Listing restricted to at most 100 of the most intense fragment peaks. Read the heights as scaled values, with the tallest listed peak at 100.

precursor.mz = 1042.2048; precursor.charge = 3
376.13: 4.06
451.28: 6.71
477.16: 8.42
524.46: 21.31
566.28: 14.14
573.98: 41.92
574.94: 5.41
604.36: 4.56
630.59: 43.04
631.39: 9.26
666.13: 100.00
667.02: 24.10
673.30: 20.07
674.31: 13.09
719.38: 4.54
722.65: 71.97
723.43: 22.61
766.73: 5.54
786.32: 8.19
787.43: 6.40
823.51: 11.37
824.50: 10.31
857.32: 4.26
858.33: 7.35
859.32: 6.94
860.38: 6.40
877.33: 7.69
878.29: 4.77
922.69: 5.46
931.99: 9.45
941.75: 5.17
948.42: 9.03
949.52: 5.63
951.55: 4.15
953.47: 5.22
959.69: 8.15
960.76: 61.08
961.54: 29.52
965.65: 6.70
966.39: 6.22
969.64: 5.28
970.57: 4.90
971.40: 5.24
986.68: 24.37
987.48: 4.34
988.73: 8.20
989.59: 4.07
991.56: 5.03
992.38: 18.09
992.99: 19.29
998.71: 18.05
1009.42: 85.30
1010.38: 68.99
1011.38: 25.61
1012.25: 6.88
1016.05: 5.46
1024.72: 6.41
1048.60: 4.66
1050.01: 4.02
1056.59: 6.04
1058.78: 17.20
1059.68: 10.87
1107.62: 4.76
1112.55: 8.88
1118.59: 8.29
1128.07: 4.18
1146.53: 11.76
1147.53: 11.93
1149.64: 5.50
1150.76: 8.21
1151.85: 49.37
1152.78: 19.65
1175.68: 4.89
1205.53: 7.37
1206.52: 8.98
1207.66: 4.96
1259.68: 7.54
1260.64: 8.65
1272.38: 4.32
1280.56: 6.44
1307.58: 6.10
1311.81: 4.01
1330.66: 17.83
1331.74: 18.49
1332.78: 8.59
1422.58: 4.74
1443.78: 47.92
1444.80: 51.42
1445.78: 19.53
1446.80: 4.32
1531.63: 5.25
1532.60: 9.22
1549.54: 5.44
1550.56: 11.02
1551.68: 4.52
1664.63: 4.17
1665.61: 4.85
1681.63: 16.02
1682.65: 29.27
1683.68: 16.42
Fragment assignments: 1009.42 y9; 1205.53 y11 +PV; 1681.63 y15; 604.36 b2 +(+304.21)-WI; 719.38 b3 +D; 948.42 b5 +TQ; 524.46 b6^2 +V; 1146.53 b7 +V; 573.98 b7^2; 1259.68 b8 +L; 630.59 b8^2; 1330.66 b9 +A; 666.13 b9^2; 1443.78 b10 +L; 722.65 b10^2; 960.76 b14^2; 1058.78 b16^2 +PV; 992.38 y9-NH3; 951.55 b14-H2O^2; 1118.59 a7; 949.52 b5 isotope; 1010.38 y9 isotope; 1331.74 b9 isotope; 1444.80 b10 isotope
Best match: (+304.21)-WIDTQVVLALPYDTPVPGYMNNTVN
Reliability: fairly confident
Chemical formula: C137[13C]7H219N31[15N]2O42S | Theoretical neutral mass: 3123.5912 Da | Precursor mass error: +0.5 ppm | Bond coverage: 10 of 24 | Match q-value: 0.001 | Source protein: Glycogen phosphorylase, liver form (PYGL, P06737) | Residues: 216-240 | Taxon: Homo sapiens | Residues whose order the peaks leave open: W1-I2, T4-Q5, P11-T14, P15-V16, P17-N25

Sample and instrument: The sample derives from Homo sapiens. The sample: material: retina (macular punch inferior to fovea); mixed in multiplex: post-mortem interval 12 h and 18 h, 7 donors; fraction: high pH fraction 30% acetonitrile. Protein cleavage by trypsin. Acquisition details: instrument Orbitrap Eclipse, fragmentation CID. Fragments were measured at unit resolution, so match them within 0.5 m/z.